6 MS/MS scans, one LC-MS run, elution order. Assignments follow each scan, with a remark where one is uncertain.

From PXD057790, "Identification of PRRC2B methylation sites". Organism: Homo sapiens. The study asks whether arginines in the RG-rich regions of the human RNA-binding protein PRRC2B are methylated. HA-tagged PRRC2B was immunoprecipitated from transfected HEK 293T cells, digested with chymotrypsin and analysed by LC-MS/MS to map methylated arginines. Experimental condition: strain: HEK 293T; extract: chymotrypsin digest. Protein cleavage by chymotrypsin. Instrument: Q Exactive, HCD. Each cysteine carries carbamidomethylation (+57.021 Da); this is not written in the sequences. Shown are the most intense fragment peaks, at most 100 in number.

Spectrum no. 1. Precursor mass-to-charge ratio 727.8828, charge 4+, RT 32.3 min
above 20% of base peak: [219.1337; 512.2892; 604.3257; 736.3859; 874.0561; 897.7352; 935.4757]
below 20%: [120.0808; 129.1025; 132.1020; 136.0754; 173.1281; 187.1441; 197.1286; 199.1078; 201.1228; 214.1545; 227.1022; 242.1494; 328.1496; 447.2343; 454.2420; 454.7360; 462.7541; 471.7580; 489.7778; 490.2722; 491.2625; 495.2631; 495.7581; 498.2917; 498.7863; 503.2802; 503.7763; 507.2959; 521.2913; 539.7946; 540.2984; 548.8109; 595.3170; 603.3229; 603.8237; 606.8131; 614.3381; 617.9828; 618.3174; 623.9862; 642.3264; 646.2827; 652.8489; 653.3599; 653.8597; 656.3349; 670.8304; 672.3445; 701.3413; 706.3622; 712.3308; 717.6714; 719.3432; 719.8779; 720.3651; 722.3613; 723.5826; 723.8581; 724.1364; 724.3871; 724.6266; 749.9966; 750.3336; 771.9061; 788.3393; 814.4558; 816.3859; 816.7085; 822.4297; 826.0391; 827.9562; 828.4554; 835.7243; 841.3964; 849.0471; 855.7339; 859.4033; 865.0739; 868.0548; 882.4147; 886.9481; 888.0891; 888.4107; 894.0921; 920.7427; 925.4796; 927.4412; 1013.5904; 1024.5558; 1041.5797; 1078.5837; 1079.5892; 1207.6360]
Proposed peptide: not identified
Precursor neutral mass: 2907.502 Da

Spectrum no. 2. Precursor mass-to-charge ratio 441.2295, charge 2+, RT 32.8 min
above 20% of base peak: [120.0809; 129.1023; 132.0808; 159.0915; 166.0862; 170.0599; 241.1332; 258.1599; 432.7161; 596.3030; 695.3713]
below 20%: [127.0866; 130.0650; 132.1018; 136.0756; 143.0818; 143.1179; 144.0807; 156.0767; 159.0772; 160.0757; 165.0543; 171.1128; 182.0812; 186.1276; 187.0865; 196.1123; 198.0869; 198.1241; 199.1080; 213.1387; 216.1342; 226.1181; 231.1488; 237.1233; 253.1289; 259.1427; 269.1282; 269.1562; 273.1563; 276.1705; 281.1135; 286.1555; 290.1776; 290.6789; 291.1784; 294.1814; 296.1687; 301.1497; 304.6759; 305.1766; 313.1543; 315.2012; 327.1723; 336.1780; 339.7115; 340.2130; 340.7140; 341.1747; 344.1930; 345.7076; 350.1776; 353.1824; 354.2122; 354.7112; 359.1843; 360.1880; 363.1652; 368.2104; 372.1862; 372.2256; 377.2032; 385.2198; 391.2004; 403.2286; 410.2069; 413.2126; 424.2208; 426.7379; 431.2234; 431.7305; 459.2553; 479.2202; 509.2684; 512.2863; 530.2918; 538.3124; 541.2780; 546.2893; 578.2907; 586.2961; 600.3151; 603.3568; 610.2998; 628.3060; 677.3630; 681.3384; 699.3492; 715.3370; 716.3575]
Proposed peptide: WVSKGSAF
P(correct): 95%
Mods: none
From protein: Phenylalanine--tRNA ligase alpha subunit (FARSA, Q9Y285)
Precursor neutral mass: 880.444 Da
Order not fixed by the main ion series: K4-S6
Peak identities:
120.0809 F immonium
159.0915 W immonium
166.0862 y1
237.1233 y2
258.1599 a2
273.1563 int(SKG)
286.1555 b2
315.2012 int(VSK)
344.1930 int(KGSA)
350.1776 b7-17^2+
360.1880 int(SKGS)
363.1652 y4-18
372.2256 int(VSKG)
432.7161 precursor-17^2+
509.2684 y5
541.2780 b5-17
578.2907 y6-18
596.3030 y6
628.3060 b6-17
677.3630 y7-18
695.3713 y7
699.3492 b7-17

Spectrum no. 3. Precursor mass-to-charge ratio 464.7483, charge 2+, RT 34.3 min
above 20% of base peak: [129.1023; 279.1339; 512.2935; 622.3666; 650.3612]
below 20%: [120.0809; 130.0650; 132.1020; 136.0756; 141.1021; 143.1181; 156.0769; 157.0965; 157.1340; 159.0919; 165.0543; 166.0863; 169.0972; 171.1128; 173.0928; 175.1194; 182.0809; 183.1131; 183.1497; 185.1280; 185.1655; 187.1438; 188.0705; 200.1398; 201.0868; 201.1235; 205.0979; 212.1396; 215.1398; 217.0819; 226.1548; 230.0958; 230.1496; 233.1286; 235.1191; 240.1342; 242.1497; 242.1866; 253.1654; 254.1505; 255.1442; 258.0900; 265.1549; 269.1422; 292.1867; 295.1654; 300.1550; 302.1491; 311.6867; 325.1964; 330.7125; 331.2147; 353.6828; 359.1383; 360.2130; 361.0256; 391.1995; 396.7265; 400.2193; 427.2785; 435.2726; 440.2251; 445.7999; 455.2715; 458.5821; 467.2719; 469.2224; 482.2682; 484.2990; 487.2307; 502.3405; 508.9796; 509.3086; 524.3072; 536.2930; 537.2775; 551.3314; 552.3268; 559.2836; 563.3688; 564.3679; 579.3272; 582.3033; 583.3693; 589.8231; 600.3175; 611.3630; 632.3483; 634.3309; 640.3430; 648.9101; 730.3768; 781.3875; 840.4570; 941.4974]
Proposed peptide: APRDPIPY
P(correct): 90%
Mods: none
From protein: U1 small nuclear ribonucleoprotein 70 kDa (SNRNP70, P08621)
Precursor neutral mass: 927.482 Da
Order not fixed by the main ion series: A1-P2
Peak identities:
136.0756 Y immonium
141.1021 a2
169.0972 b2
182.0809 y1
269.1422 b5^2+
279.1339 y2
325.1964 b3
440.2251 b4
482.2682 int(RDPI)
537.2775 b5
579.3272 int(PRDPI)
622.3666 a6
632.3483 b6-18
650.3612 b6

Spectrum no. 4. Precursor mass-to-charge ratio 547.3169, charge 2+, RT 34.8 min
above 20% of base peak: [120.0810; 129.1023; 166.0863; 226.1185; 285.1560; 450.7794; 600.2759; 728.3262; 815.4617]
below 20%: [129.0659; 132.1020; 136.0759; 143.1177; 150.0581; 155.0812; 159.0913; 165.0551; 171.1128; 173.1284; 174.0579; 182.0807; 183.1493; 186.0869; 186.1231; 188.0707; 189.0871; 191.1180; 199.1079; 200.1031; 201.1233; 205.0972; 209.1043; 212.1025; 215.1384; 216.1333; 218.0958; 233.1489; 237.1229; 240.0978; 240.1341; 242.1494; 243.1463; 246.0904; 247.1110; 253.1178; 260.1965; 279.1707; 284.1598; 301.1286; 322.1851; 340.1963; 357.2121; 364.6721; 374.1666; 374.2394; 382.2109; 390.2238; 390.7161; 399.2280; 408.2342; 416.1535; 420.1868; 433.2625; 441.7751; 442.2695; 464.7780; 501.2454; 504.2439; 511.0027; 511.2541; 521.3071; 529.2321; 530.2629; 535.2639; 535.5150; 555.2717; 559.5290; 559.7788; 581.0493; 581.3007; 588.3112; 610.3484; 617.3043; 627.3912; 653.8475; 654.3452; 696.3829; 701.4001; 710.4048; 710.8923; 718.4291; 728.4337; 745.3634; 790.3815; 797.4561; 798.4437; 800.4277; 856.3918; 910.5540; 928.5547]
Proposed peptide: KKELQTSIF
P(correct): 65%
Other contenders: something unlisted (35%)
Precursor neutral mass: 1092.619 Da
Peak identities:
120.0810 F immonium
166.0863 y1
279.1707 y2
399.2280 b7-18^2+
408.2342 b7^2+
464.7780 b8^2+
610.3484 b5-17
627.3912 b5
728.4337 b6
797.4561 b7-18
798.4437 b7-17
815.4617 b7
928.5547 b8

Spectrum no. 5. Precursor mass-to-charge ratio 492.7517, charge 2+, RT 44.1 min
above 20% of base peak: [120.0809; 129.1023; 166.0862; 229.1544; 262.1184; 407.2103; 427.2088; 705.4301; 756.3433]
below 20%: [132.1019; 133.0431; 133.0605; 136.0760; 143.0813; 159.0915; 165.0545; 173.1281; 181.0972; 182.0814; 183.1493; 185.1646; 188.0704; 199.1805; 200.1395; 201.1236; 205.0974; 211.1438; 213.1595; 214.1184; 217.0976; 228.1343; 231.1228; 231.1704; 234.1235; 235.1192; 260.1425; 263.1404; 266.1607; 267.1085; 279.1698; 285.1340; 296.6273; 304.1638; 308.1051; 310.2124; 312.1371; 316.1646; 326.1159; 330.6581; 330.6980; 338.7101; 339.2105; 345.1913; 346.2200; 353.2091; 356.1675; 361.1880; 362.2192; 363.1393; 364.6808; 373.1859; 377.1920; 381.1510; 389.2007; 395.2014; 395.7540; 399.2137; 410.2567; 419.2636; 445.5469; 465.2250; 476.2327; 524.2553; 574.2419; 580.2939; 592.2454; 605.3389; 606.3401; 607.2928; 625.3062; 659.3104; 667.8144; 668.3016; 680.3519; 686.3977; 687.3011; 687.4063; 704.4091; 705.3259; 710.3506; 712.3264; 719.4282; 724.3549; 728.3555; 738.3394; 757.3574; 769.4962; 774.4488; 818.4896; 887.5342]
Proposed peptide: AAFHPTMPL
P(correct): 95%
Mods: none
From protein: Coatomer subunit alpha (COPA, P53621)
Precursor neutral mass: 983.489 Da
Order not fixed by the main ion series: F3-H4
Peak identities:
120.0809 F immonium
132.1019 y1
143.0813 b2
211.1438 y2-18
229.1544 y2
399.2137 a4
427.2088 b4
524.2553 b5
607.2928 b6-18
625.3062 b6
728.3555 a7
738.3394 b7-18
756.3433 b7

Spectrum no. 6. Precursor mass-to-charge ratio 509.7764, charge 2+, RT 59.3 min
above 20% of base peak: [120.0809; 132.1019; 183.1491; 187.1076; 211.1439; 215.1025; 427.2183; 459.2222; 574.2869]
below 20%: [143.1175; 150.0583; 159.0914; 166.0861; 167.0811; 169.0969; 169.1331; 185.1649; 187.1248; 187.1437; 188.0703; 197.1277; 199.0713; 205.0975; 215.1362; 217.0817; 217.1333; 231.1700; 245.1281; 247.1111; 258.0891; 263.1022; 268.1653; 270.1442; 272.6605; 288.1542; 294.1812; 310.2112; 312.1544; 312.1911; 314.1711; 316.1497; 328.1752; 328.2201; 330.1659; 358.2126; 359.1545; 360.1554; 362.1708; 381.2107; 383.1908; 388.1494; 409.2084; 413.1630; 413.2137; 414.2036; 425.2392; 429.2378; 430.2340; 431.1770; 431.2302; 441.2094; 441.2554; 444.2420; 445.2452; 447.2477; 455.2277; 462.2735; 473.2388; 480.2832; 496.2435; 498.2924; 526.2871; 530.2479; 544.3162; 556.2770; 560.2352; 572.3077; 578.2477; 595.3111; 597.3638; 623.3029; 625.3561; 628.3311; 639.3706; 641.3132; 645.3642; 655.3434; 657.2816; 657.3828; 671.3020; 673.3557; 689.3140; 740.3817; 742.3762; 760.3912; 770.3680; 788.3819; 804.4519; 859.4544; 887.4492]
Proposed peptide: VDFPITDVL
P(correct): 95%
Mods: none
From protein: Activating signal cointegrator 1 complex subunit 3 (ASCC3, Q8N3C0)
Precursor neutral mass: 1017.538 Da
Order not fixed by the main ion series: V1-D2
Peak identities:
120.0809 F immonium
132.1019 y1
187.1076 a2
215.1025 b2
231.1700 y2
294.1812 int(PIT-18)
312.1544 int(ITD-18)
312.1911 int(PIT)
316.1497 int(TDV)
330.1659 int(ITD)
358.2126 int(FPI)
360.1554 int(DFP)
362.1708 b3
427.2183 int(PITD)
429.2378 y4-18
431.2302 a4
441.2094 b4-18
447.2477 y4
459.2222 b4
473.2388 int(DFPI)
526.2871 int(PITDV)
544.3162 a5
572.3077 b5
639.3706 y6-18
645.3642 a6
655.3434 b6-18
657.3828 y6
673.3557 b6
760.3912 a7
770.3680 b7-18
788.3819 b7
804.4519 y7
859.4544 a8
887.4492 b8